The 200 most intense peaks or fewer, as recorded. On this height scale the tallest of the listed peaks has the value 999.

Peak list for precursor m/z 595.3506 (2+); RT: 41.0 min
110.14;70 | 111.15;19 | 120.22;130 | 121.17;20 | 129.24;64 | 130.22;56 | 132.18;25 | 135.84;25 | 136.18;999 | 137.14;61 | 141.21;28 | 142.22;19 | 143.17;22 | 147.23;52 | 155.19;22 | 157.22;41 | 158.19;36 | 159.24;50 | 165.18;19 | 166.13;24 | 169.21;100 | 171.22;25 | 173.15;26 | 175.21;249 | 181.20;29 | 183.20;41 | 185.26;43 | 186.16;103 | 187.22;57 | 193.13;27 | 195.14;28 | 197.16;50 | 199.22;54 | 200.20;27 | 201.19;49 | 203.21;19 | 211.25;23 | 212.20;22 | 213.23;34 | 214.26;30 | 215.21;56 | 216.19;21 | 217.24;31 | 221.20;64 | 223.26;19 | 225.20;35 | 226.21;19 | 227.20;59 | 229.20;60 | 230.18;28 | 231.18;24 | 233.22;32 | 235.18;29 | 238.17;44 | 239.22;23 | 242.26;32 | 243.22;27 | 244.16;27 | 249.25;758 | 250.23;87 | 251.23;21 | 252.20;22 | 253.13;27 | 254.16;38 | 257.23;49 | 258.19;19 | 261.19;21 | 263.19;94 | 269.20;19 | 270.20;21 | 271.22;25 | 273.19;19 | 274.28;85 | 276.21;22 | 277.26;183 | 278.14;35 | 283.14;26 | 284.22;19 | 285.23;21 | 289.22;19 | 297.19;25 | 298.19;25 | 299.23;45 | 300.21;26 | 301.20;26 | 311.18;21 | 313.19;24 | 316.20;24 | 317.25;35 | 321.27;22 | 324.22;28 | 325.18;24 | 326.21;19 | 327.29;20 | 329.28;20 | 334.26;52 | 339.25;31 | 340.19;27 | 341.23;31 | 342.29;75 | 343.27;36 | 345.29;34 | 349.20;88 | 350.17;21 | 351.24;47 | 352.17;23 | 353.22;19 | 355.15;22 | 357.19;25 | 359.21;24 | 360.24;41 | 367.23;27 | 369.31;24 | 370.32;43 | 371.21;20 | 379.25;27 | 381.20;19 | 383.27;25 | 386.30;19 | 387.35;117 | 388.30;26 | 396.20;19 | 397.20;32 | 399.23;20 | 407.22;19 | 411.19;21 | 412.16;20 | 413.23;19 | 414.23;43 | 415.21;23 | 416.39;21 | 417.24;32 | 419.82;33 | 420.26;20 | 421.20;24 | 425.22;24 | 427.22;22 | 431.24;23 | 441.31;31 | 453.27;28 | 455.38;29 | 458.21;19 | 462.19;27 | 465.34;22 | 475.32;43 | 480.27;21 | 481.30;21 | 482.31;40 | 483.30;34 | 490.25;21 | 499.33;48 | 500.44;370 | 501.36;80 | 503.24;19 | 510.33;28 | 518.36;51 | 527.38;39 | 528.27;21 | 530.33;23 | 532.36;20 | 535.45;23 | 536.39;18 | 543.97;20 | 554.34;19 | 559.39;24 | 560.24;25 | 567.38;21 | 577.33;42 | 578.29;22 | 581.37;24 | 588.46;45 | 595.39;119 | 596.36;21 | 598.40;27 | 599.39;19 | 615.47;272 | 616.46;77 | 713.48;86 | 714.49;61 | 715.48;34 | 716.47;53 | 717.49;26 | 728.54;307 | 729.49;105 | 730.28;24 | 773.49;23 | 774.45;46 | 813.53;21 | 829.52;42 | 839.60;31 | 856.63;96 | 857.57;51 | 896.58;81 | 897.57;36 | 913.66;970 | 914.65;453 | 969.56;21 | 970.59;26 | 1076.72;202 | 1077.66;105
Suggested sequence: LYGQLDLLVR [0.99]
Elemental formula: C55H92N14O15; Intensity explained: 49%; Bond coverage: 9 of 9; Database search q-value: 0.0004; Source protein: Hexamerin 70b (Hex70b, Q6J4Q1); Residues: 376-385; Protein's organism: Apis mellifera; Termini: one end was not made by the enzyme
Identified fragments:
mz,ion
136.18,Y immonium
913.66,y(8)+
249.25,a(2)+
914.65,y(8)+ isotope
500.44,y(4)+
728.54,y(6)+
615.47,y(5)+
175.21,y(1)+
1076.72,y(9)+
277.26,b(2)+
387.35,y(3)+
1077.66,y(9)+ isotope
729.49,y(6)+ isotope
856.63,y(7)+
274.28,y(2)+
896.58,y(8)-NH3+
501.36,y(4)+ isotope
616.46,y(5)+ isotope
334.26,b(3)+
857.57,y(7)+ isotope
897.57,y(8)-NH3+ isotope
388.30,y(3)+ isotope
316.20,b(3)-H2O+

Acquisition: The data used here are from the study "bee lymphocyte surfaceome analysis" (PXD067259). The sample analysed here came from Apis mellifera. The study maps the cell surface proteome (surfaceome) of honey bee hemocytes to catalogue proteins that mediate immune cell interactions. Hemocytes were shaved with trypsin to release surface peptides, which were analysed by shotgun proteomics alongside transcriptomics. Proteolysis was carried out with trypsin. Precursors were fragmented using HCD; instrument: Orbitrap Exploris 240. MS2 resolution: low (0.5 m/z tolerance).